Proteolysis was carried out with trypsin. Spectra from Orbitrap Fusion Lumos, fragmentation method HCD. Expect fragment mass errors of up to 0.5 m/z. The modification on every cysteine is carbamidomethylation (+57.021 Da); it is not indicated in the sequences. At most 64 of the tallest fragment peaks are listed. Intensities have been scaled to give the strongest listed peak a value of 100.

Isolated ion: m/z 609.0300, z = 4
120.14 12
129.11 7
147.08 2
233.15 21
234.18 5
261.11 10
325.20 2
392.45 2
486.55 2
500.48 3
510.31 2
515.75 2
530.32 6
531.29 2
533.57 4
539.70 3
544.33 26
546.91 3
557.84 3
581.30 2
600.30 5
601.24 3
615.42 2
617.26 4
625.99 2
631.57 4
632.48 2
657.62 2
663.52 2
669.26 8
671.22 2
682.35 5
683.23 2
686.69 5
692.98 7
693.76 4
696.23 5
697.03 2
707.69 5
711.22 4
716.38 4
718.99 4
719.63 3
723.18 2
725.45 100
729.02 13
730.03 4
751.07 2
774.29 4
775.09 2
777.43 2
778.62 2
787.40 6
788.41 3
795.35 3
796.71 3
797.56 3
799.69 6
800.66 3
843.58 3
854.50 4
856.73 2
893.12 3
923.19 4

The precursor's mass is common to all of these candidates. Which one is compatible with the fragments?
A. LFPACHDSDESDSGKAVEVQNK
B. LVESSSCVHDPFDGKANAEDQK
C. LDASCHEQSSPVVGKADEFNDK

Answer: A
Matched ions (b and y): 21 for A, 8 for B and 6 for C.

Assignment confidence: confident
Interpreted peaks: 120.14 = imm. F, 129.11 = y1-H2O, 147.08 = y1, 233.15 = a2, 261.11 = y2 or b2, 617.26 = y5, 669.26 = y18 3+, 716.38 = y6, 725.45 = y20 3+ or b20 3+, 787.40 = y7, 788.41 = y7 isotope, 854.50 = y16 2+